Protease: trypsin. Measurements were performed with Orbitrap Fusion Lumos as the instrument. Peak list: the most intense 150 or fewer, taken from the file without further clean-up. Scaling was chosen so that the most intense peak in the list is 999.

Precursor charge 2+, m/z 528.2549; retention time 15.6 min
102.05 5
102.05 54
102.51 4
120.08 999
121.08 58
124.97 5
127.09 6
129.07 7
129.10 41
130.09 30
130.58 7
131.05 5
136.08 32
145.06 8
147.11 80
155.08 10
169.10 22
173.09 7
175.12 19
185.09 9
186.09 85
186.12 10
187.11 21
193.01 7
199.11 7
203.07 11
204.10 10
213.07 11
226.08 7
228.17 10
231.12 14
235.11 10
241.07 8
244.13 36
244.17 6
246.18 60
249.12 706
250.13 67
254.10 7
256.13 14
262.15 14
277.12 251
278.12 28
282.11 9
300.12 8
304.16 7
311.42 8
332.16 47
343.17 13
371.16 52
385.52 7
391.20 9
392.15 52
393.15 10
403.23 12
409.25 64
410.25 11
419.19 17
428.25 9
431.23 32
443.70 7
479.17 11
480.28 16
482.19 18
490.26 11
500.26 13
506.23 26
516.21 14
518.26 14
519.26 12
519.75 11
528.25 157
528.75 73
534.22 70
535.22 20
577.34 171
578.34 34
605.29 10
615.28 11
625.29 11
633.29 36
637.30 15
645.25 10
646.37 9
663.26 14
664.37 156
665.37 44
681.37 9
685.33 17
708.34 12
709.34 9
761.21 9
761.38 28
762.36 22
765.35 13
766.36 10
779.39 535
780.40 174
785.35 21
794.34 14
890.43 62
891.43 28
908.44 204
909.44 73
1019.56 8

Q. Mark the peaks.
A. 147.11 (y1 +K); 246.18 (y2 +V); 409.25 (y3 +Y); 480.28 (y4 +A); 577.34 (y5 +P); 664.37 (y6 +S); 779.39 (y7 +D); 908.44 (y8 +E); 277.12 (b2 +FE); 392.15 (b3 +D); 479.17 (b4 +S); 129.10 (y1-18); 130.09 (y1-17); 228.17 (y2-18); 761.38 (y7-18); 762.36 (y7-17); 890.43 (y8-18); 249.12 (a2); 519.26 (prec-18(2+)); 519.75 (prec-17(2+)); 528.25 (prec(2+)); 169.10 (internal PA); 185.09 (internal SP); 203.07 (internal DS); 235.11 (internal AY); 256.13 (internal SPA); 282.11 (internal DSP-18); 300.12 (internal DSP); 332.16 (internal PAY); 371.16 (internal DSPA); 419.19 (internal SPAY); 431.23 (internal PAYV); 102.05 (E immonium); 120.08 (F immonium); 136.08 (Y immonium); 121.08 (F immonium+i); 250.13 (a2+i); 278.12 (b2+i); 393.15 (b3+i); 410.25 (y3+i); 528.75 (prec(2+)+i); 578.34 (y5+i); 665.37 (y6+i); 780.40 (y7+i); 891.43 (y8-18+i); 909.44 (y8+i)

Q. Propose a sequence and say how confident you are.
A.
1. FEDSPAYVK | 0.99